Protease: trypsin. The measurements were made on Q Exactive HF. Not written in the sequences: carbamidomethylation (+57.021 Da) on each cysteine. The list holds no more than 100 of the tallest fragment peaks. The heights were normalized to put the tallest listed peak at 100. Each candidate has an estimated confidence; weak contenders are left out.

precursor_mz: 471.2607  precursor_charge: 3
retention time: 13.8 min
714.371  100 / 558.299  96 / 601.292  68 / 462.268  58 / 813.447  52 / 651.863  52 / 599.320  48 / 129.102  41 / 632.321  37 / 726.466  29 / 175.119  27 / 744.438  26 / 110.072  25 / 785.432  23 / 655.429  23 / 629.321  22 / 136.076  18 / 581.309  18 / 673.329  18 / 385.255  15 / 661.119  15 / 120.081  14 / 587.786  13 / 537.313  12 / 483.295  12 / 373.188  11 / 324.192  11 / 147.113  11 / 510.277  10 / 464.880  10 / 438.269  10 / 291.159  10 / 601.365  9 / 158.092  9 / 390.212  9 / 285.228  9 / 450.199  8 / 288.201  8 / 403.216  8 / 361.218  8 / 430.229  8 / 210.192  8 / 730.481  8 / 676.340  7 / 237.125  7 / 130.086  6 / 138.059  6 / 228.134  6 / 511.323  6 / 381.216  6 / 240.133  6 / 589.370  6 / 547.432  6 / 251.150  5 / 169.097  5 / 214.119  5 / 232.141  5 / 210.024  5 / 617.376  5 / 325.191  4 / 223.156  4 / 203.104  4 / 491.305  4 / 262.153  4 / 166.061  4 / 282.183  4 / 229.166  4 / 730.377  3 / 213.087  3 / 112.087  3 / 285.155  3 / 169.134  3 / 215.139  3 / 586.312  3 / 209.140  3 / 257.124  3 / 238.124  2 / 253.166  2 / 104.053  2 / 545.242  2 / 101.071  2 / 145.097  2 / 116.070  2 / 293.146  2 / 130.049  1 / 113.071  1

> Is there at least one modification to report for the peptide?
No, nothing to report.

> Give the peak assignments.
y1 175.119 | y2 262.153 | y3 361.218 | y4 462.268 | y5 599.320 | b5 601.292 | b6 714.371 | b7 813.447 | y1-NH3 158.092 | y5-H2O 581.309 | y5-H2O²⁺ 291.159 | a2 215.139 | imm H 110.072 | imm R-NH3 112.087

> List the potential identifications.
ELRSDIVHTVSR
Confidence: 99%
Other candidates: none in contention

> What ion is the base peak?
Peak at m/z 714.371, assigned b6: the first 6 residues (ELRSDI), charge 1+.

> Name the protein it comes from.
1-deoxy-D-xylulose-5-phosphate synthase (dxs, O81954), residues 105 to 116.